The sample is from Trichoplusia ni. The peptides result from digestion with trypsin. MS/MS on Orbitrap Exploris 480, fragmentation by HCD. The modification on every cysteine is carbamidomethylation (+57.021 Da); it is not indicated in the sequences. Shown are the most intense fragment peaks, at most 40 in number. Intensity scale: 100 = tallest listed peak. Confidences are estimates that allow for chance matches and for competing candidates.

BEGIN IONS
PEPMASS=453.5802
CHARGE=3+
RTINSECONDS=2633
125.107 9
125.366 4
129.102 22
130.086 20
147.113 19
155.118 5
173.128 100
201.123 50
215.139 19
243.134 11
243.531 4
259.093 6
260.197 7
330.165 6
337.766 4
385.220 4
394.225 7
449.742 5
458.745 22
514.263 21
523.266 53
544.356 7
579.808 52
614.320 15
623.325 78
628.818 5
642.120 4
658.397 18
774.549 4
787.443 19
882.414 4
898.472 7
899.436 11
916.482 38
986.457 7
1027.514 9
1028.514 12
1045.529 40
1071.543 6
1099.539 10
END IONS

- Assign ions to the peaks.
  y1 +K (147.113); y2 +L (260.197); y4 +RQ (544.356); y5 +N (658.397); y6 +E (787.443); y6++ (394.225); y7 +E (916.482); y7++ (458.745); y8 +E (1045.529); y8++ (523.266); y9++ +L (579.808); y10++ +S (623.325); b2 +LS (201.123); b9 (1099.539); y1-H2O (129.102); y1-NH3 (130.086); y6-H2O++ (385.220); y7-H2O (898.472); y7-H2O++ (449.742); y8-H2O (1027.514); y8-H2O++ (514.263); y10-H2O++ (614.320); a2 (173.128); a9 (1071.543); internal-LE-CO (215.139); internal-LE (243.134); internal-EE (259.093); internal-SLE (330.165)

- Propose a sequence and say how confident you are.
  LSLEEENRQLK
Est. probability: 99%